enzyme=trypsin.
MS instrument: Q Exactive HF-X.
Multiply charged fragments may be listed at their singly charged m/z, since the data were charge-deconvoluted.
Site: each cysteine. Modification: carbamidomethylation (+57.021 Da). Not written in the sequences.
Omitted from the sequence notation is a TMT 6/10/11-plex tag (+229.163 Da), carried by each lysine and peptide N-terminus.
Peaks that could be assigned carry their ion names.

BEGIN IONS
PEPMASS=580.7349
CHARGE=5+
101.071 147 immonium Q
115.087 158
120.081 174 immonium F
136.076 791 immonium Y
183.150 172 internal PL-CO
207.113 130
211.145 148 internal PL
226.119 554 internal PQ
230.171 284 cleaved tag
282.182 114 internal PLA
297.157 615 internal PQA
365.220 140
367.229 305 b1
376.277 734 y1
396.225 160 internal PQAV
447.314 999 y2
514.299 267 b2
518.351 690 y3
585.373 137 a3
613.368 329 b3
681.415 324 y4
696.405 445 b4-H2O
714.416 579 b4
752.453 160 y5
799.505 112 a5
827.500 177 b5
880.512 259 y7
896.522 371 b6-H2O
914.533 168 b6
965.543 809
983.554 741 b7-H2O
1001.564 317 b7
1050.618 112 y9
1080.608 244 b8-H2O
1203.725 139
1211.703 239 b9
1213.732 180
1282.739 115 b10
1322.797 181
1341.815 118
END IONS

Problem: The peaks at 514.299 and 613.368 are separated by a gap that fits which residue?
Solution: The residue mass of valine (V) is 99.068, which matches the gap of 99.069.

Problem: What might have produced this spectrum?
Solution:
1. HFVTISSPLATQIPQAVGAAYAAK, 0.99